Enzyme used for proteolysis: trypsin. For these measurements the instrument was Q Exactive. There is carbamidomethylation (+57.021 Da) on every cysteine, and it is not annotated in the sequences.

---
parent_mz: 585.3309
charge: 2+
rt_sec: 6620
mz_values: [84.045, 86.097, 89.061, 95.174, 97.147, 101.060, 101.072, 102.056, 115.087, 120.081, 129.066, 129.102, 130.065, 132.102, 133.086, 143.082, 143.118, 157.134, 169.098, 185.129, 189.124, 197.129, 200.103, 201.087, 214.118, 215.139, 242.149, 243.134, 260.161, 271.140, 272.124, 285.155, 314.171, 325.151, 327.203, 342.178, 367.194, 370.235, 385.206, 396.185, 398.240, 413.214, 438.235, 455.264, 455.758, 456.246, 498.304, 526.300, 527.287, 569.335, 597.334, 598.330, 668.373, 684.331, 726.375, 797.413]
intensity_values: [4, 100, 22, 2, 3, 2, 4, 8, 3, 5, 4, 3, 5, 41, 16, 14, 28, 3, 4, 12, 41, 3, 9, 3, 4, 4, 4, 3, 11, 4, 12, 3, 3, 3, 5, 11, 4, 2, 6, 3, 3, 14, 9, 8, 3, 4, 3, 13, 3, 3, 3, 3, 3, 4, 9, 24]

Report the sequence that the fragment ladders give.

The precursor has m/z 585.3309 and charge 2+, which gives a neutral mass of 1168.647 Da.

Series: y; read from: C-terminus; start: water plus a proton (19.018):
y1 132.102: +113.084 = L/I
y2 189.124: +57.022 = G
y3 260.161: +71.037 = A
The whole peptide (MH+) lies 909.49 above the last y ion, matching residues not identified by this step

Stepping through the b ions from the N-terminus, beginning from a proton (1.007):
b2 143.082: +142.075 = a gap consistent with A + A
b3 214.118: +71.036 = A
b4 342.178: +128.060 = Q
b5 413.214: +71.036 = A
b6 526.300: +113.086 = L/I
b7 597.334: +71.034 = A
b8 668.373: +71.039 = A
b9 797.413: +129.040 = E

Given the precursor mass, the b ion at 797.413 and the y ion at 260.161 break bonds that are 113.09 apart: L/I

From these steps alone: [gap 142.075]AQALAAELAGL. L stands for leucine or isoleucine, which have the same mass.

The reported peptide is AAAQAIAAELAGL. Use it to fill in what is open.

The gap of 142.075 is AA, calculated 142.074.
Total: 1168.645 Da calculated, 1168.647 Da from the precursor.

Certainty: almost certain, 99%
Ion assignments:
immonium L/I: 86.097
y2: 189.124
y1: 132.102
b9: 797.413
b2: 143.082
b5: 413.214
b6: 526.300
int AI: 185.129
int AAE: 272.124
y3: 260.161
b4: 342.178
int AQ: 200.103
immonium E: 102.056
int IAAE: 385.206
int AIAA: 327.203
immonium E-H2O: 84.045
int AAQ: 271.140
b3: 214.118
int EL-CO: 215.139
immonium Q: 101.072
int AG: 129.066
y3-H2O: 242.149
b5-NH3: 396.185
b8: 668.373
int AE: 201.087
int AI-CO: 157.134
a2: 115.087
b7: 597.334
b4-NH3: 325.151
int EL: 243.134
a6: 498.304
int AEL: 314.171